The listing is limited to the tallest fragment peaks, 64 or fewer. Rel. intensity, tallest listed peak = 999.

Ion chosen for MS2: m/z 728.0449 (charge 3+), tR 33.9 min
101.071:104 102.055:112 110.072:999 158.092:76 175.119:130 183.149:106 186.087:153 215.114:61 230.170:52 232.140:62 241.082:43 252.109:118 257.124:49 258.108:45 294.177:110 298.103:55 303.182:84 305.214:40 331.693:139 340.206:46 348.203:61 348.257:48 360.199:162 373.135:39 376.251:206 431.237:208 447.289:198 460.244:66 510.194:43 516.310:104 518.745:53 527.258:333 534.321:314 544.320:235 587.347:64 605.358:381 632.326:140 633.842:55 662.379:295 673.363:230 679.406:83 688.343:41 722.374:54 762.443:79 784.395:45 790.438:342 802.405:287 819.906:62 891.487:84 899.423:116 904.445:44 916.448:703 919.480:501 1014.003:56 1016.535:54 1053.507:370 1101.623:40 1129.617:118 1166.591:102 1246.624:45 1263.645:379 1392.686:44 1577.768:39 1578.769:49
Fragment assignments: immonium Q = 101.071, immonium E = 102.055, immonium H = 110.072, y1-NH3 = 158.092, y1 = 175.119, internal-GQ = 186.087, y2-NH3 = 215.114, y2 = 232.140, internal-HN = 252.109, internal-AGQ = 257.124, internal-QE = 258.108, cleaved tag = 305.214, internal-PLH = 348.203, a1 = 348.257, y4 = 360.199, internal-NEE = 373.135, b1 = 376.251, y5 = 431.237, b2 = 447.289, internal-HNEE = 510.194, b3-H2O = 516.310, y10-NH3^2+ = 518.745, y10^2+ = 527.258, b3 = 534.321, y6 = 544.320, b4-H2O = 587.347, b4 = 605.358, y12^2+ = 632.326, b10^2+ = 633.842, b5 = 662.379, y7 = 673.363, p-NH3^3+ = 722.374, a6 = 762.443, y8-H2O = 784.395, b6 = 790.438, y8 = 802.405, b13^2+ = 819.906, a7 = 891.487, y9-NH3 = 899.423, y9 = 916.448, b7 = 919.480, b8 = 1016.535, y10 = 1053.507, a9 = 1101.623, b9 = 1129.617, y11 = 1166.591, y12-NH3 = 1246.624, y12 = 1263.645, y13 = 1392.686, y15 = 1577.768, y15 13C = 1578.769
Possible sequences: {"[TMTpro]-AASAGQEPLHNEELAGAGR": 0.99}
Modifications: a TMTpro tag on the N-terminus; Calculated monoisotopic mass: 2181.1099 Da; Precursor mass error: +1.4 ppm; Share of listed intensity explained: 90%; Species: Homo sapiens; Order not shown by the fragments: G16-A17

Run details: Cells lysed in strong lysis buffer, trypsin digestion, TMT labelling, glycopeptide enrichment with phenylboronic acid beads (glyco proteome), off-line pre-fractionation, nano-LC-MS/MS on Orbitrap (Q Exactive Plus / Exploris 480). The sample: organism: Homo sapiens; influenza A virus; strain: A549; material: cells; fraction: F14. Proteolysis was carried out with trypsin. Fragmented by HCD.